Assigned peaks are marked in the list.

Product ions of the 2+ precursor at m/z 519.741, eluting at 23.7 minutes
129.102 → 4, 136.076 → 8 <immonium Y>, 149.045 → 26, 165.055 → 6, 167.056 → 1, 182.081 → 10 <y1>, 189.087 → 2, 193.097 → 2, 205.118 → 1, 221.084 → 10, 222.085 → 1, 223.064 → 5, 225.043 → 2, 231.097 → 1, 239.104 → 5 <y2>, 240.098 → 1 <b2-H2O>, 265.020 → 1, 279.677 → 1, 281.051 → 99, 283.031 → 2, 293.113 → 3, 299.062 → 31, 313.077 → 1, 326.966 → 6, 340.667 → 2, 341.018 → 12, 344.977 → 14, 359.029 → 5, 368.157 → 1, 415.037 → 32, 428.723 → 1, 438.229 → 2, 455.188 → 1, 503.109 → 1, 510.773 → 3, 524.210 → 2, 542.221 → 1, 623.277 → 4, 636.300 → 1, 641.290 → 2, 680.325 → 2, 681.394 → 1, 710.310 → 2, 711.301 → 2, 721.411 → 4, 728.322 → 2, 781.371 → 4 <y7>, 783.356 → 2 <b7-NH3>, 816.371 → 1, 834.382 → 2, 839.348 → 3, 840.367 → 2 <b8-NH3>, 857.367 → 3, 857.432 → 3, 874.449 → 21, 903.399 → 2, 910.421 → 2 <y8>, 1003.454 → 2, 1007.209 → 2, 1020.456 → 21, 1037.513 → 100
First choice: QEKPSTEGY
Conf.: 0.90
Mods: none
Elemental formula: C44H67N11O18
Theoretical neutral mass: 1037.4666 Da
Matched intensity: 7%
Cleavages seen: 4 of 8
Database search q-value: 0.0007
Protein's organism: Homo sapiens
Observed mass: 1037.467 Da

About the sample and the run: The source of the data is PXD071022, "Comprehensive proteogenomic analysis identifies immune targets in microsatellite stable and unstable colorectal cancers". The analysed material came from Homo sapiens. Recorded for this sample: material: primary tumor tissue (colon); clinical group: colorectal signet ring cell carcinoma; extract: HLA class I peptides (W6/32 immunoprecipitation). No protease was added before measurement. Acquired on Orbitrap Ascend.